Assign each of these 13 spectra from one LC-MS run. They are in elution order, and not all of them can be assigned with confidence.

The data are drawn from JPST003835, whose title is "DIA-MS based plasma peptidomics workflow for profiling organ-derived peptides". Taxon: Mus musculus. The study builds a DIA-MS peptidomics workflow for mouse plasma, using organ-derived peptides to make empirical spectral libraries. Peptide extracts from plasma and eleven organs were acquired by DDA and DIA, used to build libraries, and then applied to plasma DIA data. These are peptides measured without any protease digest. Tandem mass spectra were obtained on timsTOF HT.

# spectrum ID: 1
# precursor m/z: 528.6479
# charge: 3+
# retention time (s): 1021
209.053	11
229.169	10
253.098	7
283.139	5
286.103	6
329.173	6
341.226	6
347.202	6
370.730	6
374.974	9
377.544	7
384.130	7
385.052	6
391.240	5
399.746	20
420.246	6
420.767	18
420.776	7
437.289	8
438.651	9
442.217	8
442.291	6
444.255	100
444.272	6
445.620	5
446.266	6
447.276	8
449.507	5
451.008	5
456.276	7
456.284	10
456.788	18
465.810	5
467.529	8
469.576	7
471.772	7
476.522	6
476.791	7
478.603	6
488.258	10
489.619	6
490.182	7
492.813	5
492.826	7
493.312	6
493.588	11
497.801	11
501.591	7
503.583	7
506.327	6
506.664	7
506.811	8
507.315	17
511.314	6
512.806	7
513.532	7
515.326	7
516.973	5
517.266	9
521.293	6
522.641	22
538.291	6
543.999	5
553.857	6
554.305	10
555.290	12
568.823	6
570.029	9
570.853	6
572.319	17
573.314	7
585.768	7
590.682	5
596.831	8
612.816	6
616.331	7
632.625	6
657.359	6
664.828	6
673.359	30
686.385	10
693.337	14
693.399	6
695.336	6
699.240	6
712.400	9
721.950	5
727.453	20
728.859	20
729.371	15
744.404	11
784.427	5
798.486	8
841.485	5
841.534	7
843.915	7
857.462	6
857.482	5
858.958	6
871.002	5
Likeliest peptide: SKRLLELATQPART, probability 90%
What each peak is: 347.202 [y3]; 444.255 [y4]; 572.319 [y5]; 673.359 [y6]; 744.404 [y7]; 857.482 [y8]; 727.453 [b6]; 420.767 [b7++]; 456.284 [b8++]; 506.811 [b9++]; 554.305 [y5-H2O]; 555.290 [y5-NH3]; 420.246 [y8-H2O++]; 447.276 [b8-H2O++]; 497.801 [b9-H2O++]; 522.641 [precursor-H2O+++]

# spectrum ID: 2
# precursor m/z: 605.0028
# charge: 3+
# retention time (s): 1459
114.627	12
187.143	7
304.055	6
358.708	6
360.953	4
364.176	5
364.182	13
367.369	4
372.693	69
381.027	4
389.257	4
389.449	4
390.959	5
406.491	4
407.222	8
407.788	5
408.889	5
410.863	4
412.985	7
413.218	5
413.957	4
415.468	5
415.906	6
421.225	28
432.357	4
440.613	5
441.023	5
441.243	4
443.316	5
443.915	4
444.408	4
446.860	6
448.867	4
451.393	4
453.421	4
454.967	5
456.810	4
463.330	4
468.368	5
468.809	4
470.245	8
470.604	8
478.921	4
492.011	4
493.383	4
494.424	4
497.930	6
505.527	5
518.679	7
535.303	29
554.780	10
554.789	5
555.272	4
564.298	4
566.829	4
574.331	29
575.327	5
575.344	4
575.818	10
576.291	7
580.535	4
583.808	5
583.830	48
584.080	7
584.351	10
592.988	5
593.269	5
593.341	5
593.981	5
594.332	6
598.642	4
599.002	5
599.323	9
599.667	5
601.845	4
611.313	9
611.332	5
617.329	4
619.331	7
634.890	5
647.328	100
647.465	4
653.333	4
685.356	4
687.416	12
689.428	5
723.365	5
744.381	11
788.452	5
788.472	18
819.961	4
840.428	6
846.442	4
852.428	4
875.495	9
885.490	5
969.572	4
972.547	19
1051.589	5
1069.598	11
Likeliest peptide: SGRFQAPPPSTLLRQGT, probability 90%
What each peak is: 574.331 [y5]; 687.416 [y6]; 788.472 [y7]; 875.495 [y8]; 972.547 [y9]; 1069.598 [y10]; 535.303 [y10++]; 583.830 [y11++]; 576.291 [b5]; 647.328 [b6]; 744.381 [b7]; 372.693 [b7++]; 421.225 [b8++]; 1051.589 [y10-H2O]; 364.182 [b7-NH3++]; 554.780 [b11-H2O++]; 555.272 [b11-NH3++]; 619.331 [a6]; 599.323 [precursor-NH3+++]

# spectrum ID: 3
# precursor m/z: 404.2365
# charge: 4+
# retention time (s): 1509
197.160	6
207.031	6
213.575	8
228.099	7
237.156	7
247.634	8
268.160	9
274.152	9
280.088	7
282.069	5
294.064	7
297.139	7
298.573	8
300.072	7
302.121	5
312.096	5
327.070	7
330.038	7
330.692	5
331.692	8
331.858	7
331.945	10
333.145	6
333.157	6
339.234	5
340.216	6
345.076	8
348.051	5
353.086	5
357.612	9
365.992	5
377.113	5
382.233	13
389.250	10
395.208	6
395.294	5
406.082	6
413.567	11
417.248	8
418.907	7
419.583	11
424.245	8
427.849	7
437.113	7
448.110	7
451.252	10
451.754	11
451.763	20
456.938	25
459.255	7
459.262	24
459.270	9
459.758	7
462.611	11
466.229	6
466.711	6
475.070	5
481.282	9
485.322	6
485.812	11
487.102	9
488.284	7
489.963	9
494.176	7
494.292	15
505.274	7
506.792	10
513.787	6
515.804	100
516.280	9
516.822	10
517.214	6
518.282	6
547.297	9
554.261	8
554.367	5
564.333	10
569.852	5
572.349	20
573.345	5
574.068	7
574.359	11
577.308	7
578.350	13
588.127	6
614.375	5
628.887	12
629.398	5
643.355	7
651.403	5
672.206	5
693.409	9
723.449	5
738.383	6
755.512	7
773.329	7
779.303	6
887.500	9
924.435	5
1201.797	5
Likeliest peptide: EVELLKIERRSEL, probability 99%
What each peak is: 330.692 [y5++]; 395.208 [y6++]; 451.754 [y7++]; 515.804 [y8++]; 572.349 [y9++]; 628.887 [y10++]; 693.409 [y11++]; 462.611 [y11+++]; 643.355 [y5-NH3]; 506.792 [y8-H2O++]

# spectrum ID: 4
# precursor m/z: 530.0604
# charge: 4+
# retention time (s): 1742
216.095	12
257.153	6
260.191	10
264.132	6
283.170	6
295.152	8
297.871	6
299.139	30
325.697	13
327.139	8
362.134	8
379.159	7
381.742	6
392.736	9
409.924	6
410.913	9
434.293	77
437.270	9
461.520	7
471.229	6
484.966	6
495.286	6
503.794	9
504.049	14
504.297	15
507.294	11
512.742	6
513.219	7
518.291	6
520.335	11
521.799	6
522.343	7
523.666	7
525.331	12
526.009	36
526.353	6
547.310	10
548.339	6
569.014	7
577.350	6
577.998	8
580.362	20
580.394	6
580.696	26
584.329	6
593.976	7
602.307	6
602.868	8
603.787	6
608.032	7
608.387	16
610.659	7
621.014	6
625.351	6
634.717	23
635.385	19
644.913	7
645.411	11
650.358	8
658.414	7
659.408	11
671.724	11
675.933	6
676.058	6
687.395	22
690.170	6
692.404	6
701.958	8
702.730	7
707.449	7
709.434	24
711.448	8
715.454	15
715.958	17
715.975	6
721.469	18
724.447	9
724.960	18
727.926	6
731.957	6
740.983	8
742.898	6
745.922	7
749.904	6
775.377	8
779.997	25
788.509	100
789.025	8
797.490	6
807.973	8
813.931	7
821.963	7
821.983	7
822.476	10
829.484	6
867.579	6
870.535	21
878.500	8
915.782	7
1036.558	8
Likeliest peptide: SQYYPKLRVDIRPQLLK, probability 90%
What each peak is: 867.579 [y7]; 434.293 [y7++]; 675.933 [y11++]; 788.509 [y13++]; 526.009 [y13+++]; 580.362 [y14+++]; 634.717 [y15+++]; 379.159 [b3]; 1036.558 [b8]; 779.997 [y13-NH3++]; 362.134 [b3-NH3]; 709.434 [int PKLRVD]; 580.696 [y14+++ 13C]

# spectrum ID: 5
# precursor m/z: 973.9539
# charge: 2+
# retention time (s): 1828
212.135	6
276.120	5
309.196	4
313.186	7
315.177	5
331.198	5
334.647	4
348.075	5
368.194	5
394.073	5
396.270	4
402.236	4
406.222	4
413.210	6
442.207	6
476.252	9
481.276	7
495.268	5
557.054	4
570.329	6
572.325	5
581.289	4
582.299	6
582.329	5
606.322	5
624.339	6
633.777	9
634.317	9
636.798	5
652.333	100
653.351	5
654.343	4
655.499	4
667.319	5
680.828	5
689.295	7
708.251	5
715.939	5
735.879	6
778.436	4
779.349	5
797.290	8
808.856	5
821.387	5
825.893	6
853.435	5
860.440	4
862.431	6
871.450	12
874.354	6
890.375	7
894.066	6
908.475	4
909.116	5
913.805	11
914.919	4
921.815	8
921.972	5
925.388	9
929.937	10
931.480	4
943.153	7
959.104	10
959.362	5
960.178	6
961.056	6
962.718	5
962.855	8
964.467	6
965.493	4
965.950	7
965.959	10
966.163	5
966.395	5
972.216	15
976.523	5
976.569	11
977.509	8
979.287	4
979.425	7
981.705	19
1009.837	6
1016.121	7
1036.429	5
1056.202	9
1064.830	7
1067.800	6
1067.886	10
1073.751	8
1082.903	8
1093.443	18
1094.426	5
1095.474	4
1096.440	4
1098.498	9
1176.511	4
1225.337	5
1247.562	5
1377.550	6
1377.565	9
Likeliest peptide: ASDPPLAPDDDPDAPAAQLA, probability 90%
What each peak is: 331.198 [y3]; 402.236 [y4]; 570.329 [y6]; 853.435 [y9]; 581.289 [b6]; 652.333 [b7]; 979.425 [b10]; 1377.565 [b14]; 313.186 [y3-H2O]; 624.339 [y7-NH3]; 634.317 [b7-H2O]; 368.194 [int PAAQ]; 481.276 [int PAAQL]

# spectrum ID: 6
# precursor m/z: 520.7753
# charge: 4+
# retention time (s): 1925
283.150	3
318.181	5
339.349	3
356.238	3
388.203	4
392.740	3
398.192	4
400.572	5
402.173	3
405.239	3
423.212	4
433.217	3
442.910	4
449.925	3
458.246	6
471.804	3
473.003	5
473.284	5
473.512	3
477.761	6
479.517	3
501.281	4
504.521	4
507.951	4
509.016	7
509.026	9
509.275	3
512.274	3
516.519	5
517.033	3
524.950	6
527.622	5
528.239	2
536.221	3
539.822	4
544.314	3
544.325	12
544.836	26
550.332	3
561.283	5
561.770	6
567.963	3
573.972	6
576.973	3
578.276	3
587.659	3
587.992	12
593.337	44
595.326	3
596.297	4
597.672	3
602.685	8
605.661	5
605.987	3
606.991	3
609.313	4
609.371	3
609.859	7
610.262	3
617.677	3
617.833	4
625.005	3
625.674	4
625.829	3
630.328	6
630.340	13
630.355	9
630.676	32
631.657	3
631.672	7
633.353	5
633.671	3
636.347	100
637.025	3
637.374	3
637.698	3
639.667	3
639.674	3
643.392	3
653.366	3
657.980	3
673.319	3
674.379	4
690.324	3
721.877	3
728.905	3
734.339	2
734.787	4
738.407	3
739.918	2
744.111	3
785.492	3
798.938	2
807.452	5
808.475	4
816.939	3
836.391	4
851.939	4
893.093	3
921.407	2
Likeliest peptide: [+42.0106]-MEFRQEEFRKLAGRALG, probability 99%
What each peak is: 473.284 [y5]; 544.325 [y6]; 785.492 [y8]; 544.836 [y10++]; 609.371 [y11++]; 544.314 [y14+++]; 593.337 [y15+++]; 636.347 [y16+++]; 734.339 [b5]; 728.905 [y13-H2O++]; 807.452 [y14-NH3++]; 516.519 [precursor-NH3++++]; 561.283 [int EFRQ]

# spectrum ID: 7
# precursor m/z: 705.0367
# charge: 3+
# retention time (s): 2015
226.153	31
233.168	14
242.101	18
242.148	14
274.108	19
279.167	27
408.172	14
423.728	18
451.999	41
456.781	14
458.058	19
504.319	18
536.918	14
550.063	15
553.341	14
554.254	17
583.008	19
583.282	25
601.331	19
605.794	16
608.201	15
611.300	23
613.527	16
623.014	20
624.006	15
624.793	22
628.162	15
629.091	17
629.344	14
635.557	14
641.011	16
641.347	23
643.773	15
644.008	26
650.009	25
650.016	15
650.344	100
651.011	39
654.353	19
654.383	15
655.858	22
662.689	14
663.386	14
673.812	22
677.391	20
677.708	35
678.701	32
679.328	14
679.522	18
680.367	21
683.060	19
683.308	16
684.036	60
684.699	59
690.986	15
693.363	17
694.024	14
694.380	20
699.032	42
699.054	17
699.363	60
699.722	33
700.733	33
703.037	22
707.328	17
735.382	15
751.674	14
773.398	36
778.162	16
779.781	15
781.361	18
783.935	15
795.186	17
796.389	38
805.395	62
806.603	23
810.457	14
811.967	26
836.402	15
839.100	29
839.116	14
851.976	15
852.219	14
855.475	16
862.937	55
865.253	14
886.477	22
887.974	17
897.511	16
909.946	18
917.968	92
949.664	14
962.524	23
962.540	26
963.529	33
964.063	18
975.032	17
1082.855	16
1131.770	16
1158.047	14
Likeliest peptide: [+42.0106]-M[+15.9949]NTSFTRKSHTFLPKLF, probability 70%
What each peak is: 279.167 [y2]; 504.319 [y4]; 962.524 [y16++]; 624.793 [b10++]; 805.395 [b13++]; 917.968 [b15++]; 796.389 [b13-H2O++]; 699.032 [precursor-H2O+++]; 699.363 [precursor-NH3+++]

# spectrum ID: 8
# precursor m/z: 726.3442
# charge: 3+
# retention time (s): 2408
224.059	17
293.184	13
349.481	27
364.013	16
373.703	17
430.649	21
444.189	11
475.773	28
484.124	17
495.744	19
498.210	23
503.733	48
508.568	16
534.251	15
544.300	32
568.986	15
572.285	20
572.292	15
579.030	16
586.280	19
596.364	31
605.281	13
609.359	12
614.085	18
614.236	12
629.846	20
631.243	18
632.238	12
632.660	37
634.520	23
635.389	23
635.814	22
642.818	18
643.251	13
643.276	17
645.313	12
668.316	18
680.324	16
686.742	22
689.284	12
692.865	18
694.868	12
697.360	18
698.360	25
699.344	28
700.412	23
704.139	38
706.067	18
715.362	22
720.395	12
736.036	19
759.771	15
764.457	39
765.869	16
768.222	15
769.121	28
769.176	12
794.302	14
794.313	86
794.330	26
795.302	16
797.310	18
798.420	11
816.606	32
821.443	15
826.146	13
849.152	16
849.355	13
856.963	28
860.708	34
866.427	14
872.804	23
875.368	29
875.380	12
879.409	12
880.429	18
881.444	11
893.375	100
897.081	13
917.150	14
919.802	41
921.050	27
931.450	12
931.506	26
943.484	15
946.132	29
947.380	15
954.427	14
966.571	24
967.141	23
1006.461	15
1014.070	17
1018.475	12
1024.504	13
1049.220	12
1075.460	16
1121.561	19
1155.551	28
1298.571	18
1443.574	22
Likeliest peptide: SIKTDSTFSGFLVYSDWHS, probability 90%
What each peak is: 631.243 [y5]; 794.313 [y6]; 893.375 [y7]; 1006.461 [y8]; 503.733 [y8++]; 880.429 [b8]; 1024.504 [b10]; 586.280 [b11++]; 642.818 [b12++]; 875.368 [y7-H2O]; 715.362 [b7-H2O]

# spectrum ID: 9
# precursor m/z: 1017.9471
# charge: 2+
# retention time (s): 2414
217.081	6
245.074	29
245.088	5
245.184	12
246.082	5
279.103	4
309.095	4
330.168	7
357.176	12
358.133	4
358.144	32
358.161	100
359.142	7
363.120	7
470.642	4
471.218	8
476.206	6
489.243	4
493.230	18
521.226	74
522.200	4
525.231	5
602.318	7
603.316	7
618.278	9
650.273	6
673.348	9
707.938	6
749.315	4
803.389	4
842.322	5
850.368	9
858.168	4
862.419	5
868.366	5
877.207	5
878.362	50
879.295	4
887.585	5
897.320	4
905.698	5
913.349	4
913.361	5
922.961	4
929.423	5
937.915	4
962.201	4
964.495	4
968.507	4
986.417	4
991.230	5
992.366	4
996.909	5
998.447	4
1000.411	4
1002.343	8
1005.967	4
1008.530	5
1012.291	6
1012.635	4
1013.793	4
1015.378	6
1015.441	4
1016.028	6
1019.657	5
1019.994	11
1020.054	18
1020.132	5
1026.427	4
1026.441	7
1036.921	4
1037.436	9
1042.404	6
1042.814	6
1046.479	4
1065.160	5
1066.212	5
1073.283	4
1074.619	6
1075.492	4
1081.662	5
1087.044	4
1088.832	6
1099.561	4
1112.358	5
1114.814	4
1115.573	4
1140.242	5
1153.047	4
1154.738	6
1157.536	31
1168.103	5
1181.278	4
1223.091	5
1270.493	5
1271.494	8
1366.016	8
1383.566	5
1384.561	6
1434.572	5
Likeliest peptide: DELYPMEPEEEANGGEIL, probability 99%
What each peak is: 245.184 [y2]; 602.318 [y6]; 673.348 [y7]; 1157.536 [y11]; 245.074 [b2]; 358.161 [b3]; 521.226 [b4]; 618.278 [b5]; 749.315 [b6]; 878.362 [b7]; 217.081 [a2]; 330.168 [a3]; 493.230 [a4]; 850.368 [a7]; 357.176 [int GGEI]; 358.144 [int PME]

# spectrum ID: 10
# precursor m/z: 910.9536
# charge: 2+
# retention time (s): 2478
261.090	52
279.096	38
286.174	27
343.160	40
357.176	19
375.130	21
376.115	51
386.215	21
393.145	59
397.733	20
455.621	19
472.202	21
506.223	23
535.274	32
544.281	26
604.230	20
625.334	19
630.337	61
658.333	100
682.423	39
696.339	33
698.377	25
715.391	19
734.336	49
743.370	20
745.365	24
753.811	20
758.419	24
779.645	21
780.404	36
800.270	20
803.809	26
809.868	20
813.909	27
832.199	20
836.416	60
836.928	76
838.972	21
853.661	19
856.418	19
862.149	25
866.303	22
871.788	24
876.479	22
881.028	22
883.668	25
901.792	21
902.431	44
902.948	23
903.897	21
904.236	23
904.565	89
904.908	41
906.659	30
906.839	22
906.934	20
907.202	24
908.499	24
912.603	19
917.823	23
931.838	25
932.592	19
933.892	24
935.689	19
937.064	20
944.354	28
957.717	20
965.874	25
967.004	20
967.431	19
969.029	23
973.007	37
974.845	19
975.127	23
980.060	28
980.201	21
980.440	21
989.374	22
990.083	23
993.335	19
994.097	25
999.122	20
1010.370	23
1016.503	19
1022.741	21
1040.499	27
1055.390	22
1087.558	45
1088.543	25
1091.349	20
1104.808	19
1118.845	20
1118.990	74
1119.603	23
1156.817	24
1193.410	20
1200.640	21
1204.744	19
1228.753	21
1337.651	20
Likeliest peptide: TQRMLDQTLLDLNEM, probability 99%
What each peak is: 279.096 [y2]; 393.145 [y3]; 506.223 [y4]; 734.336 [y6]; 386.215 [b3]; 630.337 [b5]; 745.365 [b6]; 1087.558 [b9]; 544.281 [b9++]; 1200.640 [b10]; 658.333 [b11++]; 836.416 [b14++]; 261.090 [y2-H2O]; 375.130 [y3-H2O]; 376.115 [y3-NH3]; 604.230 [y5-NH3]; 535.274 [b9-H2O++]; 902.431 [precursor-NH3++]; 343.160 [int DLN]; 357.176 [int LDQ]; 472.202 [int DLNE]

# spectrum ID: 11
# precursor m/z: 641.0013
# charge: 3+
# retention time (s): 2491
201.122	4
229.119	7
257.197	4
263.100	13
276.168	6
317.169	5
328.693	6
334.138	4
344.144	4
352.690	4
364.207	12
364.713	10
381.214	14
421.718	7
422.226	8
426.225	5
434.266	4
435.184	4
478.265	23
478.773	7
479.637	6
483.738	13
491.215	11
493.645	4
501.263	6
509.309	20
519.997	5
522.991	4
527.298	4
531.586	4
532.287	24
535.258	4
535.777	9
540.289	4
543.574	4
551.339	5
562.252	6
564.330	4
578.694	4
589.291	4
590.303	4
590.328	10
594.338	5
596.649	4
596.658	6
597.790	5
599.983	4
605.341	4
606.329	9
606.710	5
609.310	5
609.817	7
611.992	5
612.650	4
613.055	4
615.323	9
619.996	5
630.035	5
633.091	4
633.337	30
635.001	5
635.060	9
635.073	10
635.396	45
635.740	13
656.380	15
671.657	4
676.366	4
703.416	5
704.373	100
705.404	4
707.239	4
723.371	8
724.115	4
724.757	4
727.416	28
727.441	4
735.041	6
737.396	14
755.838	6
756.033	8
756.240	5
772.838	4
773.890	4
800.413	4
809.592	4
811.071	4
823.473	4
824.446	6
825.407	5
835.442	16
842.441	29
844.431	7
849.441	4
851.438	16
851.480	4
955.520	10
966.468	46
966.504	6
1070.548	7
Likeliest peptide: RFLDTAFDLDAFKKFS, probability 99%
What each peak is: 381.214 [y3]; 509.309 [y4]; 656.380 [y5]; 328.693 [y5++]; 727.416 [y6]; 364.207 [y6++]; 842.441 [y7]; 421.718 [y7++]; 955.520 [y8]; 478.265 [y8++]; 1070.548 [y9]; 535.777 [y9++]; 609.310 [y10++]; 532.287 [b4]; 633.337 [b5]; 317.169 [b5++]; 704.373 [b6]; 352.690 [b6++]; 851.438 [b7]; 426.225 [b7++]; 966.468 [b8]; 483.738 [b8++]; 540.289 [b9++]; 597.790 [b10++]; 825.407 [y7-NH3]; 800.413 [y14-H2O++]; 615.323 [b5-H2O]; 589.291 [b10-NH3++]; 605.341 [a5]; 635.001 [precursor-H2O+++]; 201.122 [int LD-CO]; 229.119 [int LD]; 257.197 [int KK]; 276.168 [int FK]; 334.138 [int AFD]; 344.144 [int DLD]; 435.184 [int DTAF]; 491.215 [int FDLD]; 609.817 [y10++ 13C]

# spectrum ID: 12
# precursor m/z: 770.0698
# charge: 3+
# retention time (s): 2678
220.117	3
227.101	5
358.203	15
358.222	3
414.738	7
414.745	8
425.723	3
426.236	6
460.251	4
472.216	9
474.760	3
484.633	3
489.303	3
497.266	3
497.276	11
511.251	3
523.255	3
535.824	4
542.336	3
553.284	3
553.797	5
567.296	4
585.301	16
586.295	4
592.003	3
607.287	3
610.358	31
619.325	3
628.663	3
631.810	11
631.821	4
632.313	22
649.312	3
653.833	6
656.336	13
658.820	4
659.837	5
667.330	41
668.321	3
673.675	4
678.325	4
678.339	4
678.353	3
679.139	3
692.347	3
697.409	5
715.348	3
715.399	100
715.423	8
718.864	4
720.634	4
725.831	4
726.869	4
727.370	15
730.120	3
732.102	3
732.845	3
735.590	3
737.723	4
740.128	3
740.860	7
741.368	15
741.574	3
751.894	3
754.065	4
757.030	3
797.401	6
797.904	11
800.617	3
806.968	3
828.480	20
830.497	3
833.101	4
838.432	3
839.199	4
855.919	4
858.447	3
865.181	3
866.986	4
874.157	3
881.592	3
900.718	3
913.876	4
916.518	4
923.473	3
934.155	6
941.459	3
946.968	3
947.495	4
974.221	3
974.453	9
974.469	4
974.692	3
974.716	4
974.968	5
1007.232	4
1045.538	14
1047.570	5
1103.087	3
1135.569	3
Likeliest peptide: SQQQLAKYWEAFLPEAKAIS, probability 99%
What each peak is: 489.303 [y5]; 715.399 [y7]; 358.203 [y7++]; 828.480 [y8]; 414.745 [y8++]; 472.216 [b4]; 585.301 [b5]; 656.336 [b6]; 947.495 [b8]; 567.296 [b9++]; 631.810 [b10++]; 667.330 [b11++]; 740.860 [b12++]; 797.401 [b13++]; 1045.538 [b18++]; 658.820 [b11-NH3++]; 227.101 [int PE]; 426.236 [int PEAK]; 607.287 [int KYWE]; 610.358 [int PEAKAI]; 797.904 [b13++ 13C]

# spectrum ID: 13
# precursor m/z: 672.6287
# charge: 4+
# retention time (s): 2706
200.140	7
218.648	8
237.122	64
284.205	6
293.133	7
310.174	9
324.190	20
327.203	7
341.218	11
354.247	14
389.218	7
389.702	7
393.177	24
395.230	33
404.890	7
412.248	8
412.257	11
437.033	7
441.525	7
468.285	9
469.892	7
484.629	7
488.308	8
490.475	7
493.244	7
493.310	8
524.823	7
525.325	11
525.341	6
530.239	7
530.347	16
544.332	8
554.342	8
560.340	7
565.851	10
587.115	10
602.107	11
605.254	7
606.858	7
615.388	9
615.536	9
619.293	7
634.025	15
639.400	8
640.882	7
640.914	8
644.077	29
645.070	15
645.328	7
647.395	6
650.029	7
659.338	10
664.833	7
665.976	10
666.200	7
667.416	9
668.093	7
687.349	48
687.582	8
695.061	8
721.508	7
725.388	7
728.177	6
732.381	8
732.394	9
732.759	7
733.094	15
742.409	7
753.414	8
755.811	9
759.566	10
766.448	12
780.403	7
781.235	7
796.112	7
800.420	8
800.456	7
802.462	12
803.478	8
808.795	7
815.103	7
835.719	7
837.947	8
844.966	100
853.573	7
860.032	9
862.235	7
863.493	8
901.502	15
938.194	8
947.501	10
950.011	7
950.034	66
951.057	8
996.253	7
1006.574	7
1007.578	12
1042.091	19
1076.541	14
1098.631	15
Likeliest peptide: TYQVLALPIPKKMKEFLTYRTF, probability 99%
What each peak is: 687.349 [y5]; 800.420 [y6]; 947.501 [y7]; 1076.541 [y8]; 732.394 [y11++]; 844.966 [y13++]; 901.502 [y14++]; 950.034 [y15++]; 1006.574 [y16++]; 1042.091 [y17++]; 695.061 [y17+++]; 1098.631 [y18++]; 732.759 [y18+++]; 393.177 [b3]; 659.338 [b6-NH3]; 237.122 [a2]; 341.218 [int QVL]; 354.247 [int PKK]; 412.257 [int QVLA]; 733.094 [y18+++ 13C]